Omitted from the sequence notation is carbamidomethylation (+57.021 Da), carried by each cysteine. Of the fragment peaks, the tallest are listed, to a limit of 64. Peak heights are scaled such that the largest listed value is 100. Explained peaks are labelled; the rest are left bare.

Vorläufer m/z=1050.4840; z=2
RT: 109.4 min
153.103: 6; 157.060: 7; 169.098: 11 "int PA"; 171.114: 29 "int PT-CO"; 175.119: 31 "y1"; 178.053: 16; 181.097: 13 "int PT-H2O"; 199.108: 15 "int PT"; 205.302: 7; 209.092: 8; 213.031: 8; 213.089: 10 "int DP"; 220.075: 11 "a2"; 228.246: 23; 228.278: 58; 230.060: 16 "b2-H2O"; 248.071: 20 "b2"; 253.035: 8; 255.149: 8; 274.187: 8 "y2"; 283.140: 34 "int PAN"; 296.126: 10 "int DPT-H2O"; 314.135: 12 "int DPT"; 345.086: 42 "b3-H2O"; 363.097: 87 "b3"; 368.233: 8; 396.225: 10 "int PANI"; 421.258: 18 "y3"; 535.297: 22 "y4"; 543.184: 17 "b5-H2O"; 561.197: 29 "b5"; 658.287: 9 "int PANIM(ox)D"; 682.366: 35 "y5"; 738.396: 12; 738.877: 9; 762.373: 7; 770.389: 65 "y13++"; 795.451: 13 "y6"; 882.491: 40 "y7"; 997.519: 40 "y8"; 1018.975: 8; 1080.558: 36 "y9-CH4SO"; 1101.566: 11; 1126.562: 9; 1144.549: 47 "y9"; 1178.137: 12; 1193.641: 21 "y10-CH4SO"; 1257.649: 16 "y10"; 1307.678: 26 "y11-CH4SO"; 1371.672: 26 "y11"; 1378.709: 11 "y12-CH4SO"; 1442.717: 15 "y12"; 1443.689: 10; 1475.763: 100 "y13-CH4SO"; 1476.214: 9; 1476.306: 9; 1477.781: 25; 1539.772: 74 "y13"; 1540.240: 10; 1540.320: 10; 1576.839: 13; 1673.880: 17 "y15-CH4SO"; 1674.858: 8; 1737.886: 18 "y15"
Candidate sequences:
1. CSDPTPANIM(ox)DSIFNFVR [0.99]
Molecular formula: C90H138N24O30S2
Precursor mass error: +3.9 ppm
Matched intensity: 77%
Bonds covered: 15 of 17
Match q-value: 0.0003
Neutral mass: 2098.953 Da

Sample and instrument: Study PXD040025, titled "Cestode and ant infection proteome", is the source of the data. The analysed material came from Temnothorax nylanderi. Protease: trypsin. The instrument was Q Exactive HF, and the fragmentation method was HCD.